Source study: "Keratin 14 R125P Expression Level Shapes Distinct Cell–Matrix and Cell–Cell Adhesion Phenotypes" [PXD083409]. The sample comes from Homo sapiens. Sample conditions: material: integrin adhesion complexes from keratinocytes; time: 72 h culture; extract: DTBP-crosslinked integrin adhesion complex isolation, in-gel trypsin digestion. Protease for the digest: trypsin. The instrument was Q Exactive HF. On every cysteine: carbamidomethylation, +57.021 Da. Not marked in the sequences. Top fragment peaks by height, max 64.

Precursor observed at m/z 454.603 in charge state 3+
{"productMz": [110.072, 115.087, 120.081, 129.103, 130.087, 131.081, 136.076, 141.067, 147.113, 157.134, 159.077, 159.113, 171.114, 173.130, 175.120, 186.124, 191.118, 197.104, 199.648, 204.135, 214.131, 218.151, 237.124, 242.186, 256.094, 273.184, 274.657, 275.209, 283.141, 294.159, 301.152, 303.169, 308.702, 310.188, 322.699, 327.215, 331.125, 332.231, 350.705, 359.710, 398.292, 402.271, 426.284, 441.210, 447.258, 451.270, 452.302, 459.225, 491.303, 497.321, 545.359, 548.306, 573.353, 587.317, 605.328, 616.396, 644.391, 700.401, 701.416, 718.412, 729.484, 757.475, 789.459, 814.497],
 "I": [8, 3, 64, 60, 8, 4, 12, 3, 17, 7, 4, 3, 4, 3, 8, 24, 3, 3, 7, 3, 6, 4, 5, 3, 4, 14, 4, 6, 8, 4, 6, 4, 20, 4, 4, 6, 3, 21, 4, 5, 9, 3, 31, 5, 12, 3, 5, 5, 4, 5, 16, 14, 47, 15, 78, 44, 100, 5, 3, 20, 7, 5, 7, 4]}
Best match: GRLVFALGTDGKK - confident, 99%
Modifications: none
Calculated mass: 1360.7827 Da
Share of listed intensity explained: 81%
Cleavages seen: 11 of 12
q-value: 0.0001
Observed mass: 1360.787 Da
Residues whose order the peaks leave open: G1-R2
Fragment ions: {"120.08": "F immonium", "129.10": "y1-H2O+", "130.09": "y1-NH3+", "131.08": "int(GT-CO)", "141.07": "int(GT-H2O)", "147.11": "y1+", "159.08": "int(GT)", "171.11": "int(LG)", "186.12": "int(GK)", "197.10": "b2-NH3+", "214.13": "b2+", "274.66": "y5++", "275.21": "y2+", "294.16": "y6-H2O++", "301.15": "int(DGK)", "303.17": "y6++", "310.19": "b3-NH3+", "322.70": "b6++", "327.22": "b3+", "331.13": "int(GTDG)", "332.23": "y3+", "350.71": "y7-H2O++", "359.71": "y7++", "398.29": "a4+", "426.28": "b4+", "447.26": "y4+", "545.36": "a5+", "548.31": "y5+", "573.35": "b5+", "587.32": "y6-H2O+", "605.33": "y6+", "616.40": "a6+", "644.39": "b6+", "700.40": "y7-H2O+", "718.41": "y7+", "729.48": "a7+", "757.48": "b7+", "814.50": "b8+"}